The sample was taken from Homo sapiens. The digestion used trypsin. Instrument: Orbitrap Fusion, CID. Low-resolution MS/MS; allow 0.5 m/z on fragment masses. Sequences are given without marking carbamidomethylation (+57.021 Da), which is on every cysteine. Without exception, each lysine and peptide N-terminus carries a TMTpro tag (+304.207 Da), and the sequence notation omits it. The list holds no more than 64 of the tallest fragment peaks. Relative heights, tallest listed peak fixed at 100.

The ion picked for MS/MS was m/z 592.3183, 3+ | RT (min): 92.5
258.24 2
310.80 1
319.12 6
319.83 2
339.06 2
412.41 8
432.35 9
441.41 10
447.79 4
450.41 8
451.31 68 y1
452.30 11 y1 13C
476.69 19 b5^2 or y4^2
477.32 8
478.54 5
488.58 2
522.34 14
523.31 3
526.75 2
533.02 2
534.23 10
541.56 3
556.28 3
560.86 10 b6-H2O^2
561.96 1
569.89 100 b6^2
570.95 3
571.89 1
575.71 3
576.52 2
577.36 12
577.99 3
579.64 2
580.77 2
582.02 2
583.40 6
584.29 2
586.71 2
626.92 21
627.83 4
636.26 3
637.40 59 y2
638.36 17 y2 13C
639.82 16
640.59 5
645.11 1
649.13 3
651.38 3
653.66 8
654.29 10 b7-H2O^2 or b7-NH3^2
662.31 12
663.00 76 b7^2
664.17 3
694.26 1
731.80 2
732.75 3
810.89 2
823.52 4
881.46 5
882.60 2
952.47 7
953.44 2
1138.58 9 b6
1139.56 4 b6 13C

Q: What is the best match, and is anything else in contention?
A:
1. EELM(ox)EWWK (good)